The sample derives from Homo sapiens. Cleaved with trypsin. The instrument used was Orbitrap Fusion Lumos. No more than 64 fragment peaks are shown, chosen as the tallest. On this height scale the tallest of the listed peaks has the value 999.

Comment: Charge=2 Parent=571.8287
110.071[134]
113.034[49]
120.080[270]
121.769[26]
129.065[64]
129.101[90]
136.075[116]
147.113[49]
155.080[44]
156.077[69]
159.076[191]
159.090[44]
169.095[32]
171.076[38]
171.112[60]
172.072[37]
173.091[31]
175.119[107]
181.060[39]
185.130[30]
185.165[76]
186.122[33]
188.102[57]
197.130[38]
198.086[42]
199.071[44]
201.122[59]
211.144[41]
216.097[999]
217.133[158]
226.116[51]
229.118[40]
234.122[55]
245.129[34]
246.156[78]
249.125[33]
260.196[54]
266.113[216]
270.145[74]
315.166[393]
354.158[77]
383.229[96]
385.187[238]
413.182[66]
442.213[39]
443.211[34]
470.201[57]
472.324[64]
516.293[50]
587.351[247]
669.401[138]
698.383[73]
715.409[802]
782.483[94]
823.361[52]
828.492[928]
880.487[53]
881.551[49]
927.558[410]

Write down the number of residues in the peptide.
10 residues long.

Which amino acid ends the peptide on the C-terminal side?
Arginine (R).

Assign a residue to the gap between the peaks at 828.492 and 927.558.
The peaks are 99.066 apart, matching valine (V) with residue mass 99.068.

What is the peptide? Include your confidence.
TNVIQS[Formyl]LLAR (confidence 0.90)

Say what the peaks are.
{"y1": 175.119, "int LA": 185.130, "a2": 188.102, "b2-H2O": 198.086, "b2-NH3": 199.071, "int S[Formyl]L-CO": 201.122, "b2": 216.097, "int S[Formyl]L": 229.118, "y2": 246.156, "b3": 315.166, "y4": 472.324, "y5": 587.351, "y6-NH3": 698.383, "y6": 715.409, "y7": 828.492, "y8": 927.558}

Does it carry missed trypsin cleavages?
It has none.